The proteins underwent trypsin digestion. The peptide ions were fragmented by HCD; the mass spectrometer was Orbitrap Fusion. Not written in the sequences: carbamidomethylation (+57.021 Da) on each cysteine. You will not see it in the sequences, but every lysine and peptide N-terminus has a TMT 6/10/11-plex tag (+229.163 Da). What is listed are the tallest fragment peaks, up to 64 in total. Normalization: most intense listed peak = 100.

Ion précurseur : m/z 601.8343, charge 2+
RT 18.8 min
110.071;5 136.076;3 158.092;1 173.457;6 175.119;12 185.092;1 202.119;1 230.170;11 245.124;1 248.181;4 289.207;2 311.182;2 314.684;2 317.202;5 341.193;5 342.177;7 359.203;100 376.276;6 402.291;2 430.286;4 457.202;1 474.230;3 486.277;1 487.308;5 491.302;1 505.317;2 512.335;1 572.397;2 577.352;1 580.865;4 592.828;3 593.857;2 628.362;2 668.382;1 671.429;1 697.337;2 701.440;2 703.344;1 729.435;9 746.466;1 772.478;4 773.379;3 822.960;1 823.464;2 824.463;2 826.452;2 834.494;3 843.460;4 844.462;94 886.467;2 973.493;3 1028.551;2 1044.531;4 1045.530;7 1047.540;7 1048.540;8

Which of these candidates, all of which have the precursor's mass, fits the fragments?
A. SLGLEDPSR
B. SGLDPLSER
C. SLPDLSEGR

Selected: A, SLGLEDPSR.

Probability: 99%
Peak annotations:
158.092,y1-NH3
175.119,y1
185.092,int(PS)
230.170,tag ion
245.124,y2-NH3
289.207,a1
317.202,b1
341.193,y3-H2O
342.177,y3-NH3
359.203,y3
402.291,a2
430.286,b2
457.202,y4-NH3
474.230,y4
487.308,b3
592.828,parent-H2O(2+)
701.440,a5
729.435,b5
773.379,y7
826.452,b6-H2O
844.462,b6
886.467,y8
1028.551,b8